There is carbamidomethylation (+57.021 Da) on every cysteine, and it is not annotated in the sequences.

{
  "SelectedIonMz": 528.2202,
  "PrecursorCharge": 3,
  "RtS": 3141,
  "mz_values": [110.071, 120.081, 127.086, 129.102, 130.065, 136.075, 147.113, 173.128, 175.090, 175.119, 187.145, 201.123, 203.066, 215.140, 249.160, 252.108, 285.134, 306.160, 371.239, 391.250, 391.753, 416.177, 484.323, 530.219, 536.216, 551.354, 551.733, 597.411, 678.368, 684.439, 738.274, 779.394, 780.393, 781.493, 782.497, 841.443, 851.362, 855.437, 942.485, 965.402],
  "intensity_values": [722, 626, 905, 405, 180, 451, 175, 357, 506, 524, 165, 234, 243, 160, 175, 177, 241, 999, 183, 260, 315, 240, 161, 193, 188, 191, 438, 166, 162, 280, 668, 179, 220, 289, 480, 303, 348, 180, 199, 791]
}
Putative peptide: AMMFHNISDDDMR (0.99)
Mods: none; Calculated mass: 1581.6374 Da; Precursor mass error: +0.9 ppm; Share of listed intensity explained: 55%; Backbone bonds with an ion: 7 of 12; Observed mass: 1581.639 Da
Fragment annotation:
175.119  y1
306.160  y2
536.216  y4
738.274  y6
851.362  y7
965.402  y8
551.733  y9^2+
175.090  a2
173.128  internal IS-CO
201.123  internal IS
203.066  internal SD
252.108  internal HN
285.134  internal FH
416.177  internal MFH
530.219  internal MFHN
110.071  immonium H
120.081  immonium F

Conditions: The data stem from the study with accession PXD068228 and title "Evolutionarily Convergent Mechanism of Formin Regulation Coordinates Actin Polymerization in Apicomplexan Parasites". Sample from Toxoplasma gondii ME49. The sample: strain: ME49; extract: in-gel tryptic digest. The digesting enzyme was trypsin. Measurements were performed with Orbitrap Eclipse as the instrument.